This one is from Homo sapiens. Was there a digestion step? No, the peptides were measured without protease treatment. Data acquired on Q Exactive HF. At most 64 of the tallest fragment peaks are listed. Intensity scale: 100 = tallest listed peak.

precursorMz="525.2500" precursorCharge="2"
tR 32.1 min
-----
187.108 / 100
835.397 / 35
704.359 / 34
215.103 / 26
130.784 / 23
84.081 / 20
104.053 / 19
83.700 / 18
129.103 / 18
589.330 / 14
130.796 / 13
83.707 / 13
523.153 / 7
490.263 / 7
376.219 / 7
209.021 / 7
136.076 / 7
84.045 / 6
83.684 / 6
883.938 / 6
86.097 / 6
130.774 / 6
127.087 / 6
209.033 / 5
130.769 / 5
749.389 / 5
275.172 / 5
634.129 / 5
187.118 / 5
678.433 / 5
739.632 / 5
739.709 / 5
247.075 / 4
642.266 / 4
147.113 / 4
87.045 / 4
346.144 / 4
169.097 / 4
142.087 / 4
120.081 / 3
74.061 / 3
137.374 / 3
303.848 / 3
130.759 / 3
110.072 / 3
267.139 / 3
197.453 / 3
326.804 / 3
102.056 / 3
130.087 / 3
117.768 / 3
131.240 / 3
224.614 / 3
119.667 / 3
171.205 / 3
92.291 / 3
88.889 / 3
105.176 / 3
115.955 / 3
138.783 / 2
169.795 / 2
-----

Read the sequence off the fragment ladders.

Precursor m/z = 525.2500, charge = 2+, neutral mass = 1048.485 Da.

Reading the y ions from the C-terminus, with water plus a proton (19.018) as the start:
y1 147.113: +128.095 = K
y2 275.172: +128.059 = Q
y3 376.219: +101.047 = T
y4 490.263: +114.044 = N
y5 589.330: +99.067 = V
y6 704.359: +115.029 = D
y7 835.397: +131.038 = M
Taking the last y ion from MH+ leaves 214.10 = a gap that fits D + V (order open)

b ions, from the N-terminus, starting at a proton (1.007):
b2 215.103: +214.096 = a gap that fits D + V (order open)
b3 346.144: +131.041 = M

What the steps support is (214.096 Da)MDVNTQK; they leave the rest open.

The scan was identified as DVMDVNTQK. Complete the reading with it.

The gap of 214.096 is DV, calculated 214.095.
Whole peptide: calculated 1048.486 Da, measured 1048.485.

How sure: 0.99
Marked peaks:
ion	m/z
imm T	74.061
imm Q-17	84.045
imm K-17	84.081
imm M	104.053
y1-18	129.103
y1-17	130.087
y1	147.113
a2	187.108
b2	215.103
internal MD	247.075
y2	275.172
b3	346.144
y3	376.219
y4	490.263
y5	589.330
y6	704.359
y7	835.397